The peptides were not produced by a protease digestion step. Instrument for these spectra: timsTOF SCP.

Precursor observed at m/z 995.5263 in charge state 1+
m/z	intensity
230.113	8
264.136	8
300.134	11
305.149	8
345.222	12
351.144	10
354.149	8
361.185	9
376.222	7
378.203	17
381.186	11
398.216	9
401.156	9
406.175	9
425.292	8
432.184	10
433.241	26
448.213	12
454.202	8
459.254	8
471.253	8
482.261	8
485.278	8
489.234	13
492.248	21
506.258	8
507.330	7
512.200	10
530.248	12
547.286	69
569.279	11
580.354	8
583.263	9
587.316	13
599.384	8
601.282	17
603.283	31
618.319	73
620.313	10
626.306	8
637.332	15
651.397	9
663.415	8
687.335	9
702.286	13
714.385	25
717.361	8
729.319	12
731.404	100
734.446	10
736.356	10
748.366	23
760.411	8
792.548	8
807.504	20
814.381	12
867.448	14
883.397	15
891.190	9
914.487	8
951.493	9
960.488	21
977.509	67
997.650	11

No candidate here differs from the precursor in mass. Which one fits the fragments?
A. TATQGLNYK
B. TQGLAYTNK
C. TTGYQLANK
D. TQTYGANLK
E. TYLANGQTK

The answer is E. Number of matched b and y ions: 0 for A, 2 for B, 0 for C, 1 for D and 8 for E.

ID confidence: 99%
Peak annotations: 731.404 y7, 618.319 y6, 547.286 y5, 977.509 parent-H2O, 603.283 b6-NH3, 433.241 y4, 714.385 y7-NH3, 748.366 b7, 378.203 b3, 530.248 y5-NH3, 300.134 internal NGQ, 620.313 b6, 230.113 internal QT, 376.222 y3